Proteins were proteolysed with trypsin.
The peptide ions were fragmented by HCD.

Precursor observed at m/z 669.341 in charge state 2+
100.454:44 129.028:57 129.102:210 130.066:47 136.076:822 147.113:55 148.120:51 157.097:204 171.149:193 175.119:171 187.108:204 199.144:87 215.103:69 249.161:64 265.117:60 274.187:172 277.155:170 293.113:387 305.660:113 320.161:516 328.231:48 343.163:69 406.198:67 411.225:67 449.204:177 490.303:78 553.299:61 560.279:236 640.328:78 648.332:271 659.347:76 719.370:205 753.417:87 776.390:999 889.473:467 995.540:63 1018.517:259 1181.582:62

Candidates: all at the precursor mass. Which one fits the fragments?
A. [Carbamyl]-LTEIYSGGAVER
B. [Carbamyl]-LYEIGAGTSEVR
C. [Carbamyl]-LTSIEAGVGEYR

Result: B, [Carbamyl]-LYEIGAGTSEVR. Matched b and y fragment ions: 3 for A, 11 for B and 3 for C.

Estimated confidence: high, 85%
Fragment annotation: 776.390 -> y_8; 136.076 -> Y immonium; 320.161 -> b_2; 889.473 -> y_9; 293.113 -> int. YE; 648.332 -> y_6; 1018.517 -> y_10; 129.102 -> a_1; 719.370 -> y_7; 157.097 -> b_1; 449.204 -> b_3; 274.187 -> y_2; 175.119 -> y_1; 406.198 -> int. YEI; 1181.582 -> y_11; 265.117 -> int. YE-CO